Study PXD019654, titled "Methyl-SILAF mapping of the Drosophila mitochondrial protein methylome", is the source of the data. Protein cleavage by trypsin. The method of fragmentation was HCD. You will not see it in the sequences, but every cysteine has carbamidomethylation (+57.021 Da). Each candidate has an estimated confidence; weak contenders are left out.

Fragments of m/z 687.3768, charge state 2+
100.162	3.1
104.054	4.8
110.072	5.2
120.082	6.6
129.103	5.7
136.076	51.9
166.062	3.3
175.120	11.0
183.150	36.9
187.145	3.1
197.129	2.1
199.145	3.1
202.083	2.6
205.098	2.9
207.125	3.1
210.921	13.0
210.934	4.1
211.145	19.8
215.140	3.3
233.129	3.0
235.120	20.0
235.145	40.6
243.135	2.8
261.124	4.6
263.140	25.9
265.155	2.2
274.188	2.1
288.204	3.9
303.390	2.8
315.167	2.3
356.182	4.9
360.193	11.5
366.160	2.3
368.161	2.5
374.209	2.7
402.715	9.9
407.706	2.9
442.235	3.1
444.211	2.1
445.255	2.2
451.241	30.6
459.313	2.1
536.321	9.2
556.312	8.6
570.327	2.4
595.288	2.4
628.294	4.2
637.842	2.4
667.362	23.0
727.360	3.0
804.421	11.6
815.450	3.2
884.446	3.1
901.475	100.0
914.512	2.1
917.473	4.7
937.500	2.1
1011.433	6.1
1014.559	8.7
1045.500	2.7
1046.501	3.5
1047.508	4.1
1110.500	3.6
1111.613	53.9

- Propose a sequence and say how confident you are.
  VYPLPHMYVVR 0.99

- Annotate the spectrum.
  immonium M: 104.05
immonium H: 110.07
immonium Y: 136.08
y1: 175.12
internal PL-28: 183.15
internal VV: 199.15
internal PH-28: 207.13
internal PL: 211.15
internal YP-28: 233.13
internal PH: 235.12
a2: 235.15
internal YP: 261.12
b2: 263.14
y2: 274.19
b3: 360.19
internal PHM: 366.16
internal YPL: 374.21
y6^2: 402.72
internal PLPH: 445.26
y7^2: 451.24
y4: 536.32
y9^2: 556.31
b5: 570.33
internal PHMYV: 628.29
y10^2: 637.84
y5: 667.36
internal PHMYVV: 727.36
y6: 804.42
y7-17: 884.45
y7: 901.48
y8: 1014.56
y9: 1111.61